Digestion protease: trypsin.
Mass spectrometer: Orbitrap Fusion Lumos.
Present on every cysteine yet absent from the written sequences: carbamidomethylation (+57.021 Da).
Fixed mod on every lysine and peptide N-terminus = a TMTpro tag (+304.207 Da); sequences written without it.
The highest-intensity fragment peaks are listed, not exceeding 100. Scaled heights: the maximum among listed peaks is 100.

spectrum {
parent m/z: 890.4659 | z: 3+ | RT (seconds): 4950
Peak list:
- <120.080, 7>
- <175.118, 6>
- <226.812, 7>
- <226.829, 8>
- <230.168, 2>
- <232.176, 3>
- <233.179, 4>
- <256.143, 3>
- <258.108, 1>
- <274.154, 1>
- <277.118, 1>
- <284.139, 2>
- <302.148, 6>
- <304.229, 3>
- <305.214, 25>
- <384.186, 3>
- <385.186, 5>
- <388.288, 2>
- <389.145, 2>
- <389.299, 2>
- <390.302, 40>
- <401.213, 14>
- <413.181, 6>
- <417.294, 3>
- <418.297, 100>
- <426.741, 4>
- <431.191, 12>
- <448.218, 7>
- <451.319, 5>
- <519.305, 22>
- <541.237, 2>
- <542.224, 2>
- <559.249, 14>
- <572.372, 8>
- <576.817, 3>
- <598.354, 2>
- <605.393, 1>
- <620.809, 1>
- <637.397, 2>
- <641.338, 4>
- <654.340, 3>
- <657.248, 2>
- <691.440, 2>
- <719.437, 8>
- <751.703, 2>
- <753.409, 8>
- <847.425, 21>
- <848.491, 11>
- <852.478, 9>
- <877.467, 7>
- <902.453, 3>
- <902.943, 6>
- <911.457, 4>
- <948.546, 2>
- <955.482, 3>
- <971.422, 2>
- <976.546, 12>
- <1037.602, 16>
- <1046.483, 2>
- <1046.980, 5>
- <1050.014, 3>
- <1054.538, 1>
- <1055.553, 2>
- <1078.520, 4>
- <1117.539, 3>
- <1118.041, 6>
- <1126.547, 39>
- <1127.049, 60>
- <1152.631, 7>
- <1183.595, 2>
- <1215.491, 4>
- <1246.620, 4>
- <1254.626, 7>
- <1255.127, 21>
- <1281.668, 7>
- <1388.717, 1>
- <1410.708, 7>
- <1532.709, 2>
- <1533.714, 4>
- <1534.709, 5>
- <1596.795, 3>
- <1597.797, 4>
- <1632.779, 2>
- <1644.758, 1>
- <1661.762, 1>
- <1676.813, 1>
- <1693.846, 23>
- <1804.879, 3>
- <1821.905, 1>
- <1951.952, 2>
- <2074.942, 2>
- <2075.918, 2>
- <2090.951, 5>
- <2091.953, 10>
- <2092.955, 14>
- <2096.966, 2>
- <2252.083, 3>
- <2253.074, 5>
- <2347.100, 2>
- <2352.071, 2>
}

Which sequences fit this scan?
#1 IPGFEQPWEEDFGKPER	near certain, 99%

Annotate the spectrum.
- immonium F, 120.080
- y1, 175.118
- int PW-CO, 256.143
- int EQ, 258.108
- int FE, 277.118
- int PW, 284.139
- int PGF, 302.148
- cleaved tag, 305.214
- y3-NH3, 384.186
- a1, 390.302
- y3, 401.213
- int PWE, 413.181
- b1, 418.297
- int PGFE, 431.191
- y6++, 519.305
- int EQPW, 541.237
- int PWEE, 542.224
- int PGFEQ, 559.249
- b3, 572.372
- y7++, 576.817
- int FGK, 637.397
- y8++, 641.338
- int PWEED, 657.248
- a4, 691.440
- b4, 719.437
- y11++, 847.425
- y12-H2O++, 902.453
- y12-NH3++, 902.943
- y12++, 911.457
- a6, 948.546
- b6, 976.546
- y6, 1037.602
- y16-H2O++, 1117.539
- y16-NH3++, 1118.041
- y16++, 1126.547
- y16++ 13C, 1127.049
- y7, 1152.631
- y8, 1281.668
- b9, 1388.717
- y9, 1410.708
- y10, 1596.795
- y10 13C, 1597.797
- b11, 1632.779
- y11-NH3, 1676.813
- y11, 1693.846
- y12-NH3, 1804.879
- y12, 1821.905
- y16, 2252.083
- y16 13C, 2253.074

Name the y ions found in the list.
y1, y3, y6, y7, y8, y9, y10, y11, y12 and y16.

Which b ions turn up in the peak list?
b1, b3, b4, b6, b9 and b11.